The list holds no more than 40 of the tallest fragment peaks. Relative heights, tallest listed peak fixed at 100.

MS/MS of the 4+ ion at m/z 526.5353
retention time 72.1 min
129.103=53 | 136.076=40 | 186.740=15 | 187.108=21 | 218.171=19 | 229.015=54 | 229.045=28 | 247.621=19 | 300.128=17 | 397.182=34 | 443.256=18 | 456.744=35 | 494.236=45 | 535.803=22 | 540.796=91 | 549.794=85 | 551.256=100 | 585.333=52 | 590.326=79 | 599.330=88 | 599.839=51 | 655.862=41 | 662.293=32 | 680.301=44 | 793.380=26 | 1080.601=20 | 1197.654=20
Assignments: 300.128 y3 +HSG, 397.182 y4 +P, 494.236 y5 +P, 247.621 y5(2+), 551.256 y6 +G, 680.301 y7 +E, 793.380 y8 +L, 456.744 b8(2+), 549.794 b10(2+) +VS, 1197.654 b11 +V, 599.330 b11(2+), 655.862 b12(2+) +L, 662.293 y7-H2O, 540.796 b10-H2O(2+), 590.326 b11-H2O(2+), 187.108 int VS
Hits:
- KNSDRTPLVSVLLEGPPHSG - 90%
Elemental formula: C91H151N27O30 | Precursor mass error: +0.0 ppm | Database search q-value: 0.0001 | Protein: Vesicle-fusing ATPase (NSF, P46459) | Neutral mass: 2102.112 Da | Residues whose order the peaks leave open: K1-L8, V9-S10, H18-G20

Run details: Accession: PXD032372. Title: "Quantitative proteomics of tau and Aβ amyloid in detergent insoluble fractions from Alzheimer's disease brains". This sample is of Homo sapiens origin. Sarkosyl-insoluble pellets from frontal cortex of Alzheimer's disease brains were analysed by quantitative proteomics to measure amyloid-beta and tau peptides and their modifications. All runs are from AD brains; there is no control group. Sample conditions: material: frontal cortex; clinical group: Alzheimer's disease. Proteolytic enzyme: Lys-N. Which instrument and fragmentation? Orbitrap Eclipse and HCD.